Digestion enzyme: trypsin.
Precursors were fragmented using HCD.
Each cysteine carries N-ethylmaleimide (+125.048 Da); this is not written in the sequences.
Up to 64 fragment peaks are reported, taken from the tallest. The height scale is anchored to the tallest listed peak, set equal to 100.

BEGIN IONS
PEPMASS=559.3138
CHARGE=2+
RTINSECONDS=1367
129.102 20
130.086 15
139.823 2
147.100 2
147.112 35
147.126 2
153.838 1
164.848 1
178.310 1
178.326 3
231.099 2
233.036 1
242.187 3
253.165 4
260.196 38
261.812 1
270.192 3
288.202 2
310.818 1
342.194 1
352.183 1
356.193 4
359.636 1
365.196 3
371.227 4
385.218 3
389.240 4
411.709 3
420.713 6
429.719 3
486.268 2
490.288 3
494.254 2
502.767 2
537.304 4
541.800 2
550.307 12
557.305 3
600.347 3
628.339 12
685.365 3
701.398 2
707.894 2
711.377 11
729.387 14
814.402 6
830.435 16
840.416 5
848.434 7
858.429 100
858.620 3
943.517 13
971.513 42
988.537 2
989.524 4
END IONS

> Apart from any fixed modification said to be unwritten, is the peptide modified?
No, none to report.

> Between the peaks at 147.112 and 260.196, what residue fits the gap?
Gap of 113.084 observed, consistent with residue mass 113.084 for leucine or isoleucine (L/I).

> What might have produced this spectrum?
LRDTAATELK
Probability: 99%

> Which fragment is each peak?
* 129.102 = y(1)-H2O
* 130.086 = y(1)-NH3
* 147.112 = y(1)
* 231.099 = internal-TE
* 242.187 = y(2)-H2O
* 253.165 = b(2)-NH3
* 260.196 = y(2)
* 270.192 = b(2)
* 356.193 = b(7)-H2O^2+
* 365.196 = b(7)^2+
* 371.227 = y(3)-H2O
* 385.218 = b(3)
* 389.240 = y(3)
* 420.713 = b(8)-H2O^2+
* 429.719 = b(8)^2+
* 486.268 = b(4)
* 490.288 = y(4)
* 494.254 = y(9)-NH3^2+
* 502.767 = y(9)^2+
* 550.307 = prec-H2O^2+
* 557.305 = b(5)
* 600.347 = a(6)
* 628.339 = b(6)
* 711.377 = b(7)-H2O
* 729.387 = b(7)
* 830.435 = a(8)
* 840.416 = b(8)-H2O
* 848.434 = y(8)
* 858.429 = b(8)
* 943.517 = a(9)
* 971.513 = b(9)

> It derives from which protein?
FGENESH: predicted gene_16.44 protein (FGENESH: predicted gene_16.44, A0A0K3CR26, Rhodotorula toruloides), residues 125 to 134.

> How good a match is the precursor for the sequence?
From the calculated m/z, 559.3142, an error of -0.8 ppm follows.

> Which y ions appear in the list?
y1, y2, y3, y4, y8 and y9.

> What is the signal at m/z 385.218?
The annotation at m/z 385.218 is b(3), which stands for the first 3 residues (LRD), charge 1+.